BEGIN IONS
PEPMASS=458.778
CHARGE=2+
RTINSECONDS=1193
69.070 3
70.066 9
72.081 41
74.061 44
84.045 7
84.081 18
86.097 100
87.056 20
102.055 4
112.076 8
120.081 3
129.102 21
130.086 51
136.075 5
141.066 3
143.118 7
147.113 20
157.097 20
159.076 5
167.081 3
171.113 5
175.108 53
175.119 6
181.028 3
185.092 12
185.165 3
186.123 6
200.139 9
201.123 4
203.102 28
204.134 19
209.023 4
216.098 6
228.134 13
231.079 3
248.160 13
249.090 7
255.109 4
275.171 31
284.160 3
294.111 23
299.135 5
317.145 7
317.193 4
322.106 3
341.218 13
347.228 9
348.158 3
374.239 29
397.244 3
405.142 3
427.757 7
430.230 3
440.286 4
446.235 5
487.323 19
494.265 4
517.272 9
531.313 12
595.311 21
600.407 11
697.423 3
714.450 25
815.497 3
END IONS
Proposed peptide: TTNLIVAGK (99%)
PTMs: none
Share of listed intensity explained: 73%
Neutral mass: 915.541 Da
Stretches of unproven order: none
Peak identities: y1 147.11; y2 204.13; y3 275.17; y4 374.24; y5 487.32; y6 600.41; y7 714.45; y8 815.50; b2 203.10; b3 317.15; b4 430.23; y1-H2O 129.10; y1-NH3 130.09; y2-H2O 186.12; y7-NH3 697.42; b2-H2O 185.09; b3-H2O 299.14; a1 74.06; a2 175.11; internal VA-CO 143.12; internal VA 171.11; internal NL-CO 200.14; internal TN 216.10; internal NL 228.13; internal NLI 341.22; internal NLIV 440.29; imm. V 72.08; imm. K-NH3 84.08; imm. L/I 86.10; imm. N 87.06

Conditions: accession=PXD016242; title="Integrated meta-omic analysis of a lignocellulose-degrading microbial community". Conditions of this sample: organism: SEM1b microbial consortium (Ruminiclostridium thermocellum, Coprothermobacter proteolyticus, Methanothermobacter thermautotrophicus and others); material: cells from culture; medium: spruce cellulose medium; time: 23 h. Cleavage enzyme: trypsin. Peptides were fragmented with HCD and the spectra were recorded on Q Exactive.